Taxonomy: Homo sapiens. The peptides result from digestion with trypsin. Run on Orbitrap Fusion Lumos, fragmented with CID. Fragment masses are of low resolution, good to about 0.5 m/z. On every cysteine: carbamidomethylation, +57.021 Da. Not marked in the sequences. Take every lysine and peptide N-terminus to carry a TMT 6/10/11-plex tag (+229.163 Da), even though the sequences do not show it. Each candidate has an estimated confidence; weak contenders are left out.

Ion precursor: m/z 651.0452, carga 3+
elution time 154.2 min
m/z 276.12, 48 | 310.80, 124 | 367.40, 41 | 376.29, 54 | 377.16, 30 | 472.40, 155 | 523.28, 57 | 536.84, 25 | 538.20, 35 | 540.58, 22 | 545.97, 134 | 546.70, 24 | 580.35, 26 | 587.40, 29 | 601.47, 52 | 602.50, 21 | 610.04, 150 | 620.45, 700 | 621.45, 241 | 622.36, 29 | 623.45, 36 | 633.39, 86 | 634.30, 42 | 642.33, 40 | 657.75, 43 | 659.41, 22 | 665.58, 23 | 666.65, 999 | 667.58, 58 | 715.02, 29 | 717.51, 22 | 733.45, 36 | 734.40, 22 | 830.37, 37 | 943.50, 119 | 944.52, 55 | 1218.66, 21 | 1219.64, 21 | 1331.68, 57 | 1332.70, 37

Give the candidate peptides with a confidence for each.
SVGWGNIFQLPFK (confidence 0.99)

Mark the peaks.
{"666.65": "b10++", "620.45": "y3+", "621.45": "y3+ M+1", "472.40": "b7++", "610.04": "b9++", "545.97": "b8++", "310.80": "y3++", "943.50": "b7+", "523.28": "y2+", "1331.68": "b10+", "944.52": "b7+ M+1", "376.29": "y1+", "367.40": "y4++", "1332.70": "b10+ M+1", "830.37": "b6+", "733.45": "y4+", "715.02": "b11++", "536.84": "b8-H2O++", "659.41": "b4+", "1218.66": "b9+"}

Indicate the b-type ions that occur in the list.
b4, b6, b7, b8, b9, b10 and b11.

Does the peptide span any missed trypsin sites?
No, none.

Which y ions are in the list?
y1, y2, y3 and y4.